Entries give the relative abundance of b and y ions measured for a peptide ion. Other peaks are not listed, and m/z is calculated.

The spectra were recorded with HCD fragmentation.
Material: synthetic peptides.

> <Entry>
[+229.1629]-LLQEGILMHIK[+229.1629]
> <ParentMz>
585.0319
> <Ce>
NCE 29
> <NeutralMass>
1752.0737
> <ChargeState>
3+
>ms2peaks
313.713|1.00 y3(2+), 376.276|0.86 y1, 489.360|0.73 y2, 626.419|0.56 y3, 632.868|0.52 b9(2+),
379.233|0.48 y4(2+), 435.775|0.30 y5(2+), 883.545|0.24 b6, 689.410|0.21 b10(2+), 520.828|0.18 y7(2+),
757.459|0.18 y4, 770.461|0.17 b5, 996.629|0.16 b7, 1127.670|0.16 b8, 713.440|0.06 b4,
343.254|0.05 b1, 870.543|0.05 y5, 492.317|0.04 y6(2+), 456.338|0.03 b2, 705.921|0.03 y10(2+),
649.379|0.01 y9(2+)

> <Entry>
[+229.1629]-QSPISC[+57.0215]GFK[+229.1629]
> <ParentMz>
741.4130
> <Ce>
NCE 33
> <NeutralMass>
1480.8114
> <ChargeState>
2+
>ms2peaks
358.229|1.00 b1, 445.261|0.75 b2, 1037.565|0.41 y7, 376.276|0.38 y1, 827.428|0.36 y5,
1124.597|0.31 y8, 580.366|0.24 y3, 740.396|0.23 y4, 655.398|0.21 b4, 742.430|0.19 b5,
523.344|0.10 y2, 1106.550|0.07 b8, 519.286|0.06 y7(2+), 902.460|0.06 b6, 959.482|0.05 b7,
562.802|0.04 y8(2+), 940.512|0.04 y6, 542.314|0.03 b3

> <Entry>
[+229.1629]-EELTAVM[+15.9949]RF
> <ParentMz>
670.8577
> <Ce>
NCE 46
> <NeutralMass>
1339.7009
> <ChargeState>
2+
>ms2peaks
773.424|1.00 b5, 702.387|0.97 b4, 488.255|0.95 b2, 601.339|0.67 b3, 359.213|0.43 b1,
872.493|0.30 b6, 322.187|0.18 y2, 166.086|0.06 y1

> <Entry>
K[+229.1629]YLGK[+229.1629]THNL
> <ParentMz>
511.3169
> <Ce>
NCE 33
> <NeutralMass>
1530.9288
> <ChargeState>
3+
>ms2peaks
575.373|1.00 b6(2+), 524.850|0.56 b5(2+), 521.328|0.42 b2, 643.903|0.38 b7(2+), 506.311|0.19 y7(2+),
383.204|0.15 y3, 246.145|0.14 y2, 449.769|0.13 y6(2+), 634.413|0.08 b3, 898.531|0.08 y6,
484.251|0.06 y4, 132.102|0.02 y1, 691.434|0.02 b4, 700.924|0.02 b8(2+)